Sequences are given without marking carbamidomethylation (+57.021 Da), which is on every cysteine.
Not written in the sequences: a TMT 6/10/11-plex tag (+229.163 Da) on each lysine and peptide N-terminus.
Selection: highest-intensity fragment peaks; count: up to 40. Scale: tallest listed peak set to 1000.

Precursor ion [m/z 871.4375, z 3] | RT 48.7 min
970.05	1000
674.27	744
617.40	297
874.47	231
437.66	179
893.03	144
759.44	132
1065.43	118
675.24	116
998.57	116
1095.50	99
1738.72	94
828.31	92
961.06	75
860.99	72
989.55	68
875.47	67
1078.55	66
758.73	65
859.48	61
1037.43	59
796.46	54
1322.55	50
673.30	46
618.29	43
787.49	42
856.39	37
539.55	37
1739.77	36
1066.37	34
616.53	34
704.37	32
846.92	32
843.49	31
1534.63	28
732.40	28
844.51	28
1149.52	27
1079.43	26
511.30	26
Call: GSDGQPGPP[Oxidation]GPP[Oxidation]GTAGFP[Oxidation]GSP[Oxidation]GAK
Reliability: doubtful, 35%
Neutral mass: 2611.291 Da
Ion assignments:
m/z 437.66: y7++
m/z 511.30: y8++
m/z 617.40: y4+
m/z 618.29: y4+ 13C
m/z 674.27: b5+
m/z 675.24: b5+ 13C
m/z 704.37: y5+
m/z 732.40: b14++
m/z 759.44: y14++
m/z 787.49: b16-H2O++
m/z 796.46: b16++
m/z 828.31: b7+
m/z 856.39: y7-H2O+
m/z 860.99: b17-H2O++
m/z 874.47: y7+
m/z 875.47: y7+ 13C
m/z 893.03: y17++
m/z 961.06: y19-H2O++
m/z 970.05: y19++
m/z 989.55: b20-H2O++
m/z 998.57: b20++
m/z 1078.55: y9+
m/z 1079.43: y9+ 13C
m/z 1095.50: b10+
m/z 1149.52: y10+
m/z 1534.63: b15+
m/z 1738.72: b17+
m/z 1739.77: b17+ 13C

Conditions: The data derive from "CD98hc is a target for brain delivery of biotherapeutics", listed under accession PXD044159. Sample origin: Homo sapiens. The proteins had been digested by trypsin. The instrument was Orbitrap Fusion, and the fragmentation method was CID. Fragment masses are of low resolution, good to about 0.5 m/z.